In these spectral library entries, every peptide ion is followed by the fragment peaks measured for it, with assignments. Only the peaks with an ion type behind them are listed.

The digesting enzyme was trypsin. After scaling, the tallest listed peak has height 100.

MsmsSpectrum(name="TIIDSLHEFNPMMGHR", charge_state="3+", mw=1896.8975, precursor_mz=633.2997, msms=[
    (312.172, 2, "y2"),
    (316.149, 3, "y5 2+"),
    (369.196, 9, "y3"),
    (453.205, 1, "int(DSLH)"),
    (467.220, 1, "int(SLHE)"),
    (500.235, 16, "y4"),
    (528.218, 1, "int(HEFN)"),
    (585.789, 2, "b10 2+"),
    (599.622, 2, "y15 3+"),
    (619.771, 2, "y10-NH3 2+"),
    (628.271, 16, "y10 2+"),
    (631.279, 6, "y5"),
    (684.818, 2, "y11 2+"),
    (728.327, 34, "y6"),
    (989.450, 3, "y8"),
    (1152.555, 2, "b10-H2O"),
    (1368.629, 4, "y11"),
    (1553.658, 3, "y13-NH3"),
    (1570.679, 24, "y13"),
    (1665.740, 13, "y14-H2O"),
    (1683.763, 100, "y14"),
    (1897.897, 11, "precursor")
])
Conf.: near certain

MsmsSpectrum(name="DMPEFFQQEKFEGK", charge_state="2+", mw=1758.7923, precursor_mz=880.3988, msms=[
    (473.162, 1, "b4"),
    (480.239, 2, "y4"),
    (620.233, 2, "b5"),
    (644.324, 1, "y10 2+"),
    (865.435, 1, "y7"),
    (993.491, 3, "y8"),
    (1140.557, 1, "y9"),
    (1513.724, 31, "y12"),
    (1644.764, 6, "y13"),
    (1759.793, 100, "precursor")
])
Conf.: near certain